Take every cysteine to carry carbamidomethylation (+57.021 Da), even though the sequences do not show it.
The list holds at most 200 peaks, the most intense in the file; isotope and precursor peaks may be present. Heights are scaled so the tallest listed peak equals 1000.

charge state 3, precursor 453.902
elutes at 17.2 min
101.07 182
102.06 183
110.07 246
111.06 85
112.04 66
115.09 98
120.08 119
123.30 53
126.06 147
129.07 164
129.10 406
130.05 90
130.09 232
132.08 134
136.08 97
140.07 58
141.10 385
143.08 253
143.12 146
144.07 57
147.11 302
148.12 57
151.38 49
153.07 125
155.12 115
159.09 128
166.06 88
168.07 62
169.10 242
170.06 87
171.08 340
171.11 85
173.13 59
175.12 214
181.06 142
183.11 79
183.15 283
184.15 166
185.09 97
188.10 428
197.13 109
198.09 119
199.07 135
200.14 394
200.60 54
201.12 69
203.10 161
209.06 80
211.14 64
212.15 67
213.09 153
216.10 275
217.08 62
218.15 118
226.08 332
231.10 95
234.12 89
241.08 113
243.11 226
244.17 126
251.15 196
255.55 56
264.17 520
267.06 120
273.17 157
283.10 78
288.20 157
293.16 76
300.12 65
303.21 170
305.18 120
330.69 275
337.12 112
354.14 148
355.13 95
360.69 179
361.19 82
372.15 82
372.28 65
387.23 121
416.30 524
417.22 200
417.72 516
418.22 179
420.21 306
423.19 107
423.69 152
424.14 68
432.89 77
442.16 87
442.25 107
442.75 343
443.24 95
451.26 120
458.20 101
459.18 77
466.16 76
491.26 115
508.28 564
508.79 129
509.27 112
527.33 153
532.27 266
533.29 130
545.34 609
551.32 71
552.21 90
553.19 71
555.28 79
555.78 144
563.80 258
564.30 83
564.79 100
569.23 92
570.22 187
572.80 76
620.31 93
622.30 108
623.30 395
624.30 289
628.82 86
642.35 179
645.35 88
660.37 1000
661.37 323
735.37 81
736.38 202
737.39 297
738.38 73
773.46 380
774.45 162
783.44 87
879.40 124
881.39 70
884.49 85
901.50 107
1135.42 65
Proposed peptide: NTENQLDELRK
Confidence: near certain
Modified residues: none
Formula: C55H94N18O22
Calculated mass: 1358.6790 Da
Explained intensity: 45%
Cleavages seen: 9 of 10
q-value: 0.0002
Protein's organism: Salmo salar
Order taken from the database: N1-T2
Annotated peaks: 147.11: y1, 303.21: y2, 416.30: y3, 545.34: y4, 273.17: y4 2+, 660.37: y5, 330.69: y5 2+, 773.46: y6, 387.23: y6 2+, 901.50: y7, 451.26: y7 2+, 508.28: y8 2+, 572.80: y9 2+, 216.10: b2, 459.18: b4, 129.10: y1-H2O, 130.09: y1-NH3, 200.14: y3-NH3 2+, 527.33: y4-H2O, 264.17: y4-H2O 2+, 642.35: y5-H2O, 884.49: y7-NH3, 442.25: y7-H2O 2+, 442.75: y7-NH3 2+, 563.80: y9-H2O 2+, 198.09: b2-H2O, 199.07: b2-NH3, 442.16: b4-NH3, 569.23: b5-H2O, 570.22: b5-NH3, 188.10: a2, 203.10: int. TE-CO, 213.09: int. TE-H2O, 231.10: int. TE, 243.11: int. NQ, 354.14: int. ENQ-H2O, 372.15: int. ENQ, 101.07: imm. Q, 102.06: imm. E, 148.12: y1 iso1, 443.24: y7-NH3 2+ iso1, 564.30: y9-H2O 2+ iso1, 661.37: y5 iso1

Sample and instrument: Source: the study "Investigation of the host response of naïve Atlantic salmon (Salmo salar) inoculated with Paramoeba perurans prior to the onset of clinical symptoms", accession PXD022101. Sample origin: Salmo salar. The sample: material: blood serum. The proteins had been digested by trypsin. Peptides were fragmented with HCD and the spectra were recorded on Q Exactive.